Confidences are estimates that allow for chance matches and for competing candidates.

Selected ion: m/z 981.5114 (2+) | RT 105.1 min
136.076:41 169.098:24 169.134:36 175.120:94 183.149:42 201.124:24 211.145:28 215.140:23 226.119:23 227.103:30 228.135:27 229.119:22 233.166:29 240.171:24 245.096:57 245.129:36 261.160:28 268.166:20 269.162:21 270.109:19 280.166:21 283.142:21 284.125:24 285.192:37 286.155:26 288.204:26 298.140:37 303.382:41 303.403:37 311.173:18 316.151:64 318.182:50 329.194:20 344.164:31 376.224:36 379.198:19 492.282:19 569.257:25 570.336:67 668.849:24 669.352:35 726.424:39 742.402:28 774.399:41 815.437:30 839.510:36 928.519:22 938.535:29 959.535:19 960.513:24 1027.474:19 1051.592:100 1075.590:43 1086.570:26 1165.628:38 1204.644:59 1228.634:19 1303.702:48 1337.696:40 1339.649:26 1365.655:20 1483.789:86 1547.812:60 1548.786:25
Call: ISDVPM(ox)VEFLENLGNLR
Estimated confidence: 99%
Mods: oxidation on M6
Precursor error: +7.9 ppm
Explained intensity: 29%
Cleavages seen: 10 of 16
Order not shown by the fragments: I1-S2, P5-M6, E11-N15
Peak annotations:
136.076 41 n/a
169.098 24 n/a
169.134 36 n/a
175.120 94 y(1)+
183.149 42 n/a
201.124 24 b(2)+
211.145 28 n/a
215.140 23 n/a
226.119 23 n/a
227.103 30 n/a
228.135 27 n/a
229.119 22 n/a
233.166 29 n/a
240.171 24 n/a
245.096 57 n/a
245.129 36 n/a
261.160 28 n/a
268.166 20 n/a
269.162 21 n/a
270.109 19 n/a
280.166 21 n/a
283.142 21 n/a
284.125 24 n/a
285.192 37 n/a
286.155 26 n/a
288.204 26 y(2)+
298.140 37 b(3)-H2O+
303.382 41 n/a
303.403 37 n/a
311.173 18 n/a
316.151 64 b(3)+
318.182 50 n/a
329.194 20 n/a
344.164 31 internal VPM(ox)
376.224 36 n/a
379.198 19 n/a
492.282 19 n/a
569.257 25 n/a
570.336 67 n/a
668.849 24 n/a
669.352 35 n/a
726.424 39 n/a
742.402 28 y(13)-CH4SO++
774.399 41 y(13)++
815.437 30 y(7)+
839.510 36 n/a
928.519 22 y(8)+
938.535 29 n/a
959.535 19 n/a
960.513 24 n/a
1027.474 19 n/a
1051.592 100 n/a
1075.590 43 y(9)+
1086.570 26 n/a
1165.628 38 n/a
1204.644 59 y(10)+
1228.634 19 n/a
1303.702 48 y(11)+
1337.696 40 n/a
1339.649 26 n/a
1365.655 20 n/a
1483.789 86 y(13)-CH4SO+
1547.812 60 n/a
1548.786 25 n/a

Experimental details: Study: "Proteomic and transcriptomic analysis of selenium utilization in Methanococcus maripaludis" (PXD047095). Sample species: Methanococcus maripaludis. Experimental condition: strain: JJ (DSM 2067); genome: CP026606; material: cells; medium: McSe medium. Cleaved with trypsin. The spectra come from Q Exactive, and fragmentation was by HCD.